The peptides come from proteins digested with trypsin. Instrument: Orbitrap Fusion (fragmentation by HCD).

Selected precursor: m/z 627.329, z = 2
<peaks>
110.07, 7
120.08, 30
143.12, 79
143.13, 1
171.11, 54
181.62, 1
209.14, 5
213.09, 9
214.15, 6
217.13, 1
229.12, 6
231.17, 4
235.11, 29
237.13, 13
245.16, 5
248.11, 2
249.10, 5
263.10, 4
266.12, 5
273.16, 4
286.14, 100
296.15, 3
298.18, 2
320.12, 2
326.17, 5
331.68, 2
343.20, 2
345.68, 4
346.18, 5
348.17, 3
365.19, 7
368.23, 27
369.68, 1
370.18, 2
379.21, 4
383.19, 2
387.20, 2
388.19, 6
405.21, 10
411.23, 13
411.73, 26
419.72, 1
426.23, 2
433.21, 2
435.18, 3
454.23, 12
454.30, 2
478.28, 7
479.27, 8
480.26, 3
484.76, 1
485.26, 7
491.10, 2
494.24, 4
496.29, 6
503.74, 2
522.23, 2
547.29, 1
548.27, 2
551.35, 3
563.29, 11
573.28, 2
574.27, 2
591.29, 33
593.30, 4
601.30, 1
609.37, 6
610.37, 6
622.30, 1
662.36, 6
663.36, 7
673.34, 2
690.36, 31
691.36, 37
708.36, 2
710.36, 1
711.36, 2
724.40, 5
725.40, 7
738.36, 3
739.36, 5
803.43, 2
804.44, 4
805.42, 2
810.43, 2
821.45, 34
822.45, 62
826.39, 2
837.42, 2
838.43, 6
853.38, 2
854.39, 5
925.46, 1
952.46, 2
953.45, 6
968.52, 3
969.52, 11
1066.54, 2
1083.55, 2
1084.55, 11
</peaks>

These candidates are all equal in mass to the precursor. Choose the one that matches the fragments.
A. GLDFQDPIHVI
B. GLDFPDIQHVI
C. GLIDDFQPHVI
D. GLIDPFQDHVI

B, namely GLDFPDIQHVI. Count the b and y ions that match: 10 for A, 13 for B, 4 for C and 4 for D.

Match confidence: almost certain, 99%
Fragment matches: 231.17 (y2), 368.23 (y3), 496.29 (y4), 609.37 (y5), 724.40 (y6), 821.45 (y7), 411.23 (y7++), 968.52 (y8), 484.76 (y8++), 1083.55 (y9), 171.11 (b2), 286.14 (b3), 433.21 (b4), 478.28 (y4-H2O), 803.43 (y7-H2O), 143.12 (a2), 405.21 (a4), 209.14 (int. HV-CO), 213.09 (int. PD), 229.12 (int. LD), 235.11 (int. DF-CO), 237.13 (int. HV), 263.10 (int. DF), 266.12 (int. QH), 326.17 (int. PDI), 365.19 (int. QHV), 379.21 (int. IQH), 454.23 (int. PDIQ), 494.24 (int. DIQH), 591.29 (int. PDIQH), 690.36 (int. PDIQHV), 110.07 (immonium H), 120.08 (immonium F)